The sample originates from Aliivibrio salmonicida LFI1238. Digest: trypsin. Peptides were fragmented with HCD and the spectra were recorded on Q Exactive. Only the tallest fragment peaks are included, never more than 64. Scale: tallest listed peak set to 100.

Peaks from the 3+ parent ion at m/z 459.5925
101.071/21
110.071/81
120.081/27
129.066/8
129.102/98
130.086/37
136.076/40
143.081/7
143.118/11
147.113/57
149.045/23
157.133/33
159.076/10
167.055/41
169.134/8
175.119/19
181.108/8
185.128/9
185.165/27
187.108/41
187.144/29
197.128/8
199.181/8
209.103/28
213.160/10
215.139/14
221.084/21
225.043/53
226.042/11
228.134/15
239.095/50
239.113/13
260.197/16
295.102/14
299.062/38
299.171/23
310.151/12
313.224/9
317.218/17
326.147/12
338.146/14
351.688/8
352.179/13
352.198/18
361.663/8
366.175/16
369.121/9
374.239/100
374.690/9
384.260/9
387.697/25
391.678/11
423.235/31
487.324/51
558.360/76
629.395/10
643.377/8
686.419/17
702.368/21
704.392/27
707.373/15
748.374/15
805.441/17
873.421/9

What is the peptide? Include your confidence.
1. LTHAPGNGAAIGGLK (0.99)

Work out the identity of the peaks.
147.113 -> y1, 260.197 -> y2, 317.218 -> y3, 374.239 -> y4, 487.324 -> y5, 558.360 -> y6, 629.395 -> y7, 686.419 -> y8, 215.139 -> b2, 352.198 -> b3, 423.235 -> b4, 748.374 -> b8, 374.690 -> b8(2+), 129.102 -> y1-18, 130.086 -> y1-17, 197.128 -> b2-18, 366.175 -> b8-17(2+), 873.421 -> b10-17, 187.144 -> a2, 228.134 -> int(IGG), 299.171 -> int(AIGG), 310.151 -> int(THA), 326.147 -> int(PGNG), 110.071 -> imm(H)

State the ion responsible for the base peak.
m/z 374.239 = y4; the last 4 residues (GGLK), charge 1+.

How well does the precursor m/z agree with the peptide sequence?
The calculated value is m/z 459.5930, and the resulting error is -1.1 ppm.

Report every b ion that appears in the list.
b2, b3, b4 and b8.